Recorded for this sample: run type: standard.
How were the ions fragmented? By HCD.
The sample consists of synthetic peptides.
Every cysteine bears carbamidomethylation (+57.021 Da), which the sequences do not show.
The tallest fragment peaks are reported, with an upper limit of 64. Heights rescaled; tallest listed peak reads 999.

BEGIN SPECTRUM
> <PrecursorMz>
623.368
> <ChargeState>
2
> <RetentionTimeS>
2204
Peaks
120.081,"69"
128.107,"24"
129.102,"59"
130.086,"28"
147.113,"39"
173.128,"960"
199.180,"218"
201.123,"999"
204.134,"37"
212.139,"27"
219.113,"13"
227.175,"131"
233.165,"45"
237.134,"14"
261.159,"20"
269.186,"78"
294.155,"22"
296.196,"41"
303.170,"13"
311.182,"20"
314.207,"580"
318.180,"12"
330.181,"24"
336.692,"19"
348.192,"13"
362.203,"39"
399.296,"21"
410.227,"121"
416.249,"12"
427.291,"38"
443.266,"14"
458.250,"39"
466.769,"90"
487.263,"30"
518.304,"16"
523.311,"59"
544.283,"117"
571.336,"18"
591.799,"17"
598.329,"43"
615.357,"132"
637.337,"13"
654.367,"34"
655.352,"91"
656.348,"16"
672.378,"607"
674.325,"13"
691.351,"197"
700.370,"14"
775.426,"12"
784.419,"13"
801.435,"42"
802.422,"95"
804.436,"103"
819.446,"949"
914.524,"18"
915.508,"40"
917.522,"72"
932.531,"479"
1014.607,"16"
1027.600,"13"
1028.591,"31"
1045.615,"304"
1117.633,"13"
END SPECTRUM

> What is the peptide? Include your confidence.
SILLFGPRGTGK (prob. 99%)

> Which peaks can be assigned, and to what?
120.081 is imm F | 129.102 is y1-H2O | 130.086 is y1-NH3 | 147.113 is y1 | 173.128 is a2 | 199.180 is IL-CO internal | 201.123 is b2 | 204.134 is y2 | 227.175 is IL internal | 233.165 is LF-CO internal | 261.159 is LF internal | 296.196 is b3-H2O | 311.182 is GPR internal | 314.207 is b3 | 318.180 is LFG internal | 336.692 is y7²⁺ | 362.203 is y4 | 399.296 is a4 | 410.227 is y8²⁺ | 427.291 is b4 | 458.250 is y9-NH3²⁺ | 466.769 is y9²⁺ | 518.304 is y5 | 523.311 is y10²⁺ | 571.336 is y11-NH3²⁺ | 598.329 is y6-NH3 | 615.357 is y6 | 654.367 is y7-H2O | 655.352 is y7-NH3 | 672.378 is y7 | 801.435 is y8-H2O | 802.422 is y8-NH3 | 819.446 is y8 | 914.524 is y9-H2O | 915.508 is y9-NH3 | 932.531 is y9 | 1027.600 is y10-H2O | 1028.591 is y10-NH3 | 1045.615 is y10